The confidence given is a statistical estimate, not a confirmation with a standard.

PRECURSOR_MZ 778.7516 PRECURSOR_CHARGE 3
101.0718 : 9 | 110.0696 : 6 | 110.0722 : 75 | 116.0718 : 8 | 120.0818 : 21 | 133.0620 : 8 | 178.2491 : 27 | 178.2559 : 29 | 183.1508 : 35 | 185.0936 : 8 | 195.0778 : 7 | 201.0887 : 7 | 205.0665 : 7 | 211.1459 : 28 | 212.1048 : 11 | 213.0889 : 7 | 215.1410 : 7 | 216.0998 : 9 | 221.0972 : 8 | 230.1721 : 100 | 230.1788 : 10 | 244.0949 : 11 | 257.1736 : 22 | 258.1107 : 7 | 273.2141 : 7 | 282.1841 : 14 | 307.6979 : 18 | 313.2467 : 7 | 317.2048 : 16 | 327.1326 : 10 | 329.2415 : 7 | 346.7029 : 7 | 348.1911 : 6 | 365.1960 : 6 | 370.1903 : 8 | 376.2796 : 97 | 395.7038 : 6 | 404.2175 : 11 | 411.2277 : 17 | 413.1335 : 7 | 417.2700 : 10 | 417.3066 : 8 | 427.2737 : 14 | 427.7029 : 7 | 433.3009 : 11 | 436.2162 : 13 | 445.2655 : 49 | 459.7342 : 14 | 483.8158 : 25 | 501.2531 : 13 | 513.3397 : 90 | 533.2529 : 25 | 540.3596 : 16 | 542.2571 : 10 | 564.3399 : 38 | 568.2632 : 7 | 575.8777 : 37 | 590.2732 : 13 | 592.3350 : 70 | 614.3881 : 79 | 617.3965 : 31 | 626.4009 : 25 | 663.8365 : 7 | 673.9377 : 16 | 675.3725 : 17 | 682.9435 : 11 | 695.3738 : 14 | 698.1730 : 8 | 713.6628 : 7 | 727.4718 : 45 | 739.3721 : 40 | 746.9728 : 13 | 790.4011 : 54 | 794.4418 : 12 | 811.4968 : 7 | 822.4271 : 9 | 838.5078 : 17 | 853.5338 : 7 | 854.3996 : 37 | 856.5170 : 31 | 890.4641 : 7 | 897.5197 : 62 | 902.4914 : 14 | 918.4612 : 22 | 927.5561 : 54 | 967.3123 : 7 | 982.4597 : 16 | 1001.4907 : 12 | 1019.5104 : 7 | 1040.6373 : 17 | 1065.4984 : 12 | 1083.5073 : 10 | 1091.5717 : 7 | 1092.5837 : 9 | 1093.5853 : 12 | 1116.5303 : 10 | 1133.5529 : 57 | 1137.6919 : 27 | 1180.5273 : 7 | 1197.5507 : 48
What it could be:
#1 [TMT6plex]-SQFM[Oxidation]DQTNPLAELTHK[TMT6plex] | confident
PTMs: a TMT 6/10/11-plex tag on the N-terminus, oxidation on M4 and a TMT 6/10/11-plex tag on K16 | Calculated mass: 2333.2091 Da | Precursor error: +10.2 ppm | Matched intensity: 65% | Source protein: DNA-directed RNA polymerase subunit beta (rpoB, B8G1V8) | Species: Desulfitobacterium hafniense | Neutral mass: 2333.233 Da | Order not shown by the fragments: none
Annotated peaks:
101.07  imm. Q
110.07  imm. H
120.08  imm. F
183.15  int(PL-CO)
201.09  int(AE)
211.15  int(PL)
212.10  int(NP)
215.14  int(LT)
216.10  int(TN)
230.17  intact tag
244.09  int(DQ)
257.17  y2^2
282.18  int(PLA)
307.70  y3^2
317.20  b1
376.28  y1
411.23  int(PLAE)
417.27  a2
445.27  b2
513.34  y2
564.34  a3
592.34  b3
614.39  y3
675.37  b4-CH4SO
727.47  y4
739.37  b4
790.40  b5-CH4SO
838.51  y5-H2O
854.40  b5
856.52  y5
918.46  b6-CH4SO
927.56  y6
982.46  b6
1019.51  b7-CH4SO
1040.64  y7
1065.50  b7-H2O
1083.51  b7
1133.55  b8-CH4SO
1137.69  y8
1180.53  b8-NH3
1197.55  b8

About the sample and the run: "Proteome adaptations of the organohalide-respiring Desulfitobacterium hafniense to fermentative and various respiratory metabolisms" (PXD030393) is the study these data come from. Source species: Desulfitobacterium hafniense DCB-2. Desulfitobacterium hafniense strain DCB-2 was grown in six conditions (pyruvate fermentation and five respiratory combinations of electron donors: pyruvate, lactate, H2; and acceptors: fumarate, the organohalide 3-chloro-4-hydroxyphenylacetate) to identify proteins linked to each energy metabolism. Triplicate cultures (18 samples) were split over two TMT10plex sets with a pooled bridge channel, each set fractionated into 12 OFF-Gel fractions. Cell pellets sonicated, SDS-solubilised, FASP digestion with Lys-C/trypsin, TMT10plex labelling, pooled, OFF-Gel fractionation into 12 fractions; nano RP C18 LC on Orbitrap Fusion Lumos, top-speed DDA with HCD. The sample: strain: DCB-2; material: cells; extract: OFF-Gel peptide fraction; fraction: 05. Protease used: trypsin. The instrument in this experiment was Orbitrap Fusion Lumos; ions were fragmented by HCD.